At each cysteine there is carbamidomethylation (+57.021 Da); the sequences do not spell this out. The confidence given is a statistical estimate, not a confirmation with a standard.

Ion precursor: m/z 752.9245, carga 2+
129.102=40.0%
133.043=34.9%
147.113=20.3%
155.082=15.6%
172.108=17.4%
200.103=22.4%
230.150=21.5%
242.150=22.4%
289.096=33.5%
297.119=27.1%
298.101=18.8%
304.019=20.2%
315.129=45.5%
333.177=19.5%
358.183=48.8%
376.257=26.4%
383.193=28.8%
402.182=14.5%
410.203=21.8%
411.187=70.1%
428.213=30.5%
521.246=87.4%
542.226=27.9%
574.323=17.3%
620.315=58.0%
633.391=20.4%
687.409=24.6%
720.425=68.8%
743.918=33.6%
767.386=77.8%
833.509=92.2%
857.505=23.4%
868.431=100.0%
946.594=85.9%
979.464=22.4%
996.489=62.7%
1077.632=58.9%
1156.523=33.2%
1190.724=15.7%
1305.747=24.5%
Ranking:
  QADLMIISGTVTKK - confident, 99%
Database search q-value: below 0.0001 | Source protein: NADH-quinone oxidoreductase subunit B (nuoB, A0AAI8QFS7) | Location: 70-83 | Organism: Helicobacter cinaedi | Observed mass: 1503.834 Da
Peak assignments:
129.102=40.0% <y1-H2O>
133.043=34.9% <none>
147.113=20.3% <y1>
155.082=15.6% <none>
172.108=17.4% <a2>
200.103=22.4% <b2>
230.150=21.5% <internal TK>
242.150=22.4% <none>
289.096=33.5% <none>
297.119=27.1% <b3-H2O>
298.101=18.8% <b3-NH3>
304.019=20.2% <none>
315.129=45.5% <b3>
333.177=19.5% <none>
358.183=48.8% <none>
376.257=26.4% <y3>
383.193=28.8% <none>
402.182=14.5% <none>
410.203=21.8% <b4-H2O>
411.187=70.1% <b4-NH3>
428.213=30.5% <b4>
521.246=87.4% <none>
542.226=27.9% <b5-NH3>
574.323=17.3% <none>
620.315=58.0% <none>
633.391=20.4% <y6>
687.409=24.6% <none>
720.425=68.8% <y7>
743.918=33.6% <p-H2O++>
767.386=77.8% <none>
833.509=92.2% <y8>
857.505=23.4% <none>
868.431=100.0% <none>
946.594=85.9% <y9>
979.464=22.4% <none>
996.489=62.7% <none>
1077.632=58.9% <y10>
1156.523=33.2% <none>
1190.724=15.7% <y11>
1305.747=24.5% <y12>

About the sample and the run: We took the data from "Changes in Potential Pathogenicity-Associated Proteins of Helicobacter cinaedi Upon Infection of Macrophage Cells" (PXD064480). The sample was obtained from Helicobacter cinaedi CCUG 18818 = ATCC BAA-847. Sample conditions: strain: ATCC BAA-847. The proteins were cleaved with trypsin. The instrument in this experiment was Q Exactive HF.